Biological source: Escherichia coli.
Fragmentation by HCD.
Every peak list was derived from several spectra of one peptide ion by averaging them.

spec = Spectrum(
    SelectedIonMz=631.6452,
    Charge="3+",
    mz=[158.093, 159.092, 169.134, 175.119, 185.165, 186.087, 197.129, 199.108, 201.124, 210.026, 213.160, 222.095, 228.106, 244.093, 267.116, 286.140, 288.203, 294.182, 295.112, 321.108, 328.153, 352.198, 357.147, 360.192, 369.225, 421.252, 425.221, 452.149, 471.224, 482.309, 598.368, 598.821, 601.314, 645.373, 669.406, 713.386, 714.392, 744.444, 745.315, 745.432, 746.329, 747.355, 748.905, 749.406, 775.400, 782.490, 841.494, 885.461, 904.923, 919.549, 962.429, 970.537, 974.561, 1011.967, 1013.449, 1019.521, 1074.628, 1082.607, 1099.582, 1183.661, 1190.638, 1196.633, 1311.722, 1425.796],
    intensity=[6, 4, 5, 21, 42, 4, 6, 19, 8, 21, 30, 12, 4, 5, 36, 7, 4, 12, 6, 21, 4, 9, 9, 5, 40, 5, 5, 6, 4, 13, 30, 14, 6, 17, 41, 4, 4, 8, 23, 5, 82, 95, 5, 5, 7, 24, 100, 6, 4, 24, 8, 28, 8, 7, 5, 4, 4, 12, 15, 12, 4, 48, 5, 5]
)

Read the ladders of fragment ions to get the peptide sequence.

The 3+ precursor at m/z 631.6452 corresponds to a neutral mass of 1891.914 Da.

From the C-terminus, the y series, with water plus one proton (19.018) as its origin:
y1 175.119: +156.101 = R
y3 369.225: +194.106 = maybe P + P
y4 482.309: +113.084 = L/I
y5 645.373: +163.064 = Y
y6 744.444: +99.071 = V
y7 841.494: +97.050 = P
y8 970.537: +129.043 = E
y9 1099.582: +129.045 = E
y10 1196.633: +97.051 = P
Subtract the last y ion from the whole peptide (MH+): 696.29 = a gap that this step does not resolve

Reading, N- to C-terminus: {696.29}PEEPVYL{194.106}R (unresolved stretches are given as masses). L stands for leucine or isoleucine, which have the same mass.

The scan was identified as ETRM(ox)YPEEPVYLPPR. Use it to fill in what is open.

696.29 = ETRM(ox)Y (calculated 696.290)
194.106 = PP (calculated 194.106)
The whole peptide comes to 1891.914 Da, against 1891.914 measured.

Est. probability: 99%
Matched peaks:
158.093 → y1-NH3
175.119 → y1
352.198 → y3-NH3
360.192 → internal PVY
369.225 → y3
421.252 → y7 2+
482.309 → y4
598.821 → y10 2+
645.373 → y5
744.444 → y6
841.494 → y7
970.537 → y8
1099.582 → y9
1196.633 → y10